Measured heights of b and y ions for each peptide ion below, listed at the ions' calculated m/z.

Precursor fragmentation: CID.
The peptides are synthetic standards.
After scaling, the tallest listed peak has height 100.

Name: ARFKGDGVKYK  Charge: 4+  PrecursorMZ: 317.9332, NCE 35
146.762; 9 [y3^3]
147.113; 9 [y1]
179.785; 1 [y4^3]
187.448; 2 [b5^3]
188.111; 2 [b3^2]
198.792; 1 [y5^3]
219.639; 2 [y3^2]
228.146; 17 [b2]
237.134; 1 [y6^3]
252.158; 7 [b4^2]
256.141; 4 [y7^3]
269.173; 5 [y4^2]
277.821; 1 [b8^3]
280.669; 4 [b5^2]
297.684; 100 [y5^2]
298.840; 17 [y8^3]
310.176; 16 [y2]
338.182; 44 [b6^2]
347.862; 4 [y9^3]
355.198; 9 [y6^2]
366.693; 17 [b7^2]
374.873; 39 [b10^3]
375.214; 39 [b3]
383.708; 27 [y7^2]
399.896; 3 [y10^3]
416.227; 9 [b8^2]
438.271; 12 [y3]
480.275; 10 [b9^2]
503.309; 7 [b4]
537.340; 1 [y4]
560.330; 2 [b5]
561.806; 1 [b10^2]
594.361; 4 [y5]
675.357; 1 [b6]

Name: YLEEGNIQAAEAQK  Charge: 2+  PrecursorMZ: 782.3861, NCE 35
275.171; 4 [y2]
277.155; 12 [b2]
346.208; 20 [y3]
406.197; 10 [b3]
475.251; 36 [y4]
515.270; 1 [y10^2]
535.240; 15 [b4]
546.288; 32 [y5]
579.791; 1 [y11^2]
592.261; 4 [b5]
617.325; 57 [y6]
644.312; 42 [y12^2]
700.854; 5 [y13^2]
706.304; 9 [b6]
745.384; 100 [y7]
819.388; 29 [b7]
858.468; 33 [y8]
947.447; 16 [b8]
972.511; 21 [y9]
1018.484; 13 [b9]
1029.532; 69 [y10]
1089.521; 26 [b10]
1158.575; 56 [y11]
1218.564; 24 [b11]
1287.618; 32 [y12]
1289.601; 10 [b12]
1400.702; 3 [y13]
1417.659; 17 [b13]

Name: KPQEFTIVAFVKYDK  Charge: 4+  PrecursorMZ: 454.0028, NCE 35
147.113; 3 [y1]
185.104; 3 [y4^3]
213.105; 2 [y3^2]
218.127; 1 [y5^3]
226.155; 5 [b2]
242.132; 2 [b4^2]
262.140; 2 [y2]
267.150; 1 [y6^3]
277.153; 1 [y4^2]
290.829; 1 [y7^3]
315.666; 5 [b5^2]
323.852; 7 [y8^3]
354.214; 3 [b3]
361.546; 19 [y9^3]
366.190; 22 [b6^2]
395.229; 17 [y10^3]
400.221; 29 [y6^2]
422.732; 12 [b7^2]
425.203; 11 [y3]
435.740; 65 [y7^2]
444.252; 13 [y11^3]
463.603; 3 [b12^3]
472.266; 3 [b8^2]
483.256; 8 [b4]
485.274; 100 [y8^2]
487.266; 2 [y12^3]
529.952; 10 [y13^3]
541.816; 70 [y9^2]
553.298; 14 [y4]
556.299; 37 [b14^3]
562.303; 2 [y14^3]
581.319; 6 [b10^2]
592.340; 37 [y10^2]
630.325; 10 [b5]
652.366; 9 [y5]
665.874; 2 [y11^2]
730.395; 1 [y12^2]
731.372; 8 [b6]
776.432; 1 [b13^2]
794.424; 1 [y13^2]
799.435; 2 [y6]
842.951; 1 [y14^2]
844.456; 1 [b7]
870.472; 1 [y7]
969.540; 1 [y8]

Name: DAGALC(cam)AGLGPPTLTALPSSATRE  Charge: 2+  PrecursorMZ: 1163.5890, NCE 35
405.209; 1 [y3]
428.214; 1 [b5]
476.246; 2 [y4]
563.278; 3 [y5]
588.245; 2 [b6]
623.836; 1 [y12^2]
650.310; 2 [y6]
659.282; 3 [b7]
672.362; 1 [y13^2]
716.303; 4 [b8]
720.888; 1 [y14^2]
747.363; 100 [y7]
749.399; 5 [y15^2]
829.387; 16 [b9]
834.452; 1 [y17^2]
860.447; 19 [y8]
886.409; 18 [b10]
931.484; 9 [y9]
949.986; 7 [y19^2]
983.461; 2 [b11]
1006.528; 5 [y20^2]
1032.532; 14 [y10]
1042.046; 1 [y21^2]
1070.557; 6 [y22^2]
1090.062; 10 [b23^2]
1106.076; 3 [y23^2]
1145.616; 8 [y11]
1181.562; 1 [b13]
1246.664; 1 [y12]
1294.646; 8 [b14]
1343.717; 3 [y13]
1395.694; 4 [b15]
1440.769; 59 [y14]
1466.731; 8 [b16]
1497.791; 51 [y15]
1579.815; 42 [b17]
1610.875; 6 [y16]
1667.896; 12 [y17]
1676.868; 1 [b18]
1738.933; 5 [y18]
1763.900; 1 [b19]
1850.932; 1 [b20]
1898.964; 2 [y19]
1921.969; 1 [b21]

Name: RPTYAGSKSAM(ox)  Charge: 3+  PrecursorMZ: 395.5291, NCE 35
166.053; 9 [y1]
178.108; 1 [b3^2]
226.612; 1 [y4^2]
237.090; 10 [y2]
254.161; 37 [b2]
259.640; 3 [b4^2]
270.128; 7 [y5^2]
295.158; 100 [b5^2]
298.639; 42 [y6^2]
323.669; 36 [b6^2]
324.122; 36 [y3]
334.158; 31 [y7^2]
355.209; 8 [b3]
367.185; 9 [b7^2]
415.689; 4 [y8^2]
431.233; 8 [b8^2]
452.217; 9 [y4]
466.213; 28 [y9^2]
474.749; 3 [b9^2]
510.267; 24 [b10^2]
514.740; 1 [y10^2]
518.272; 61 [b4]
539.249; 18 [y5]
589.309; 25 [b5]
596.271; 72 [y6]
646.331; 4 [b6]
667.308; 12 [y7]
733.363; 1 [b7]
861.458; 1 [b8]

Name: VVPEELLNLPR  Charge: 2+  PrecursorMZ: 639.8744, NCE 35
199.144; 1 [b2]
272.172; 5 [y2]
296.197; 1 [b3]
306.695; 1 [y5^2]
385.256; 2 [y3]
425.239; 1 [b4]
492.280; 1 [y8^2]
499.299; 3 [y4]
540.806; 100 [y9^2]
554.282; 1 [b5]
590.340; 1 [y10^2]
612.383; 2 [y5]
667.366; 1 [b6]
725.467; 1 [y6]
780.450; 2 [b7]
854.509; 1 [y7]
894.493; 2 [b8]
983.552; 1 [y8]
1007.577; 7 [b9]
1080.605; 6 [y9]
1104.630; 1 [b10]
1179.673; 1 [y10]

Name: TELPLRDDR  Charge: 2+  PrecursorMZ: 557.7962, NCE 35
175.119; 18 [y1]
231.098; 6 [b2]
281.141; 1 [y4^2]
290.146; 67 [y2]
337.683; 1 [y5^2]
344.182; 1 [b3]
386.209; 5 [y6^2]
405.173; 2 [y3]
413.227; 1 [b7^2]
441.234; 1 [b4]
442.751; 61 [y7^2]
507.272; 2 [y8^2]
561.274; 1 [y4]
674.358; 1 [y5]
710.420; 6 [b6]
771.411; 2 [y6]
825.446; 100 [b7]
884.495; 1 [y7]
940.473; 21 [b8]

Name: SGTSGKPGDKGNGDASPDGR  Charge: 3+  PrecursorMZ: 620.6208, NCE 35
175.119; 1 [y1]
222.614; 1 [y4^2]
232.140; 43 [y2]
246.108; 3 [b3]
333.140; 3 [b4]
347.167; 6 [y3]
359.162; 1 [y7^2]
390.162; 4 [b5]
444.220; 20 [y4]
458.230; 1 [b10^2]
473.205; 2 [y10^2]
486.741; 5 [b11^2]
518.257; 13 [b6]
531.252; 9 [y5]
572.273; 2 [b13^2]
594.766; 2 [y12^2]
602.289; 46 [y6]
615.310; 1 [b7]
672.331; 100 [b8]
708.821; 2 [b16^2]
717.316; 8 [y7]
735.850; 3 [y15^2]
774.338; 82 [y8]
787.358; 9 [b9]
814.861; 13 [b18^2]
843.372; 4 [b19^2]
888.381; 1 [y9]
915.453; 7 [b10]
945.402; 3 [y10]
972.474; 2 [b11]
1073.497; 1 [y11]
1086.517; 1 [b12]

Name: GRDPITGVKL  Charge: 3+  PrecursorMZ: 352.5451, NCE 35
132.102; 2 [y1]
165.082; 1 [b3^2]
180.136; 1 [y3^2]
208.647; 1 [y4^2]
213.608; 1 [b4^2]
214.130; 1 [b2]
259.171; 44 [y5^2]
270.150; 50 [b5^2]
315.713; 1 [y6^2]
320.674; 22 [b6^2]
329.157; 17 [b3]
349.185; 1 [b7^2]
359.265; 3 [y3]
364.239; 1 [y7^2]
398.719; 1 [b8^2]
416.287; 28 [y4]
426.210; 12 [b4]
462.767; 10 [b9^2]
517.334; 100 [y5]
539.294; 35 [b5]
630.419; 1 [y6]
640.341; 1 [b6]
697.363; 1 [b7]
727.471; 1 [y7]
796.431; 1 [b8]

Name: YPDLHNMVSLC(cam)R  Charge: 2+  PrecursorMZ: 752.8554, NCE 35
261.123; 3 [b2]
335.150; 8 [y2]
370.672; 1 [b6^2]
376.150; 18 [b3]
383.191; 2 [y6^2]
436.192; 1 [b7^2]
440.212; 1 [y7^2]
448.234; 12 [y3]
489.234; 8 [b4]
508.742; 28 [y8^2]
529.242; 1 [b9^2]
535.266; 53 [y4]
565.284; 46 [y9^2]
622.797; 64 [y10^2]
626.293; 26 [b5]
634.334; 35 [y5]
665.800; 2 [b11^2]
671.324; 52 [y11^2]
740.336; 12 [b6]
765.375; 37 [y6]
871.377; 12 [b7]
879.418; 100 [y7]
970.445; 24 [b8]
1016.476; 85 [y8]
1057.477; 6 [b9]
1129.561; 31 [y9]
1170.561; 6 [b10]
1244.587; 18 [y10]
1330.592; 8 [b11]
1341.640; 2 [y11]

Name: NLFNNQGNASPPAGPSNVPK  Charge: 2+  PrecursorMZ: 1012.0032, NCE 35
343.234; 1 [y3]
375.203; 1 [b3]
457.277; 1 [y4]
482.267; 1 [y10^2]
489.246; 1 [b4]
544.309; 1 [y5]
561.301; 1 [y12^2]
603.289; 1 [b5]
618.323; 1 [y13^2]
641.362; 4 [y6]
646.833; 1 [y14^2]
698.383; 14 [y7]
731.347; 2 [b6]
769.420; 1 [y8]
788.369; 1 [b7]
866.473; 5 [y9]
902.411; 2 [b8]
954.982; 1 [y19^2]
963.526; 100 [y10]
973.449; 6 [b9]
1050.558; 19 [y11]
1060.481; 18 [b10]
1121.595; 6 [y12]
1157.533; 1 [b11]
1235.638; 2 [y13]
1254.586; 1 [b12]
1292.659; 8 [y14]
1325.623; 4 [b13]
1382.645; 2 [b14]
1420.718; 2 [y15]
1479.698; 1 [b15]
1534.761; 2 [y16]
1566.729; 1 [b16]
1648.804; 1 [y17]
1680.772; 1 [b17]
1779.841; 4 [b18]
1795.872; 1 [y18]
1876.894; 1 [b19]

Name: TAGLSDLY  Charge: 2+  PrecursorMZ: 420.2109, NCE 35
173.092; 4 [b2]
182.081; 61 [y1]
230.114; 1 [b3]
295.165; 15 [y2]
343.198; 2 [b4]
410.192; 1 [y3]
430.230; 1 [b5]
497.224; 1 [y4]
545.257; 14 [b6]
610.308; 1 [y5]
658.341; 100 [b7]
667.330; 8 [y6]
738.367; 1 [y7]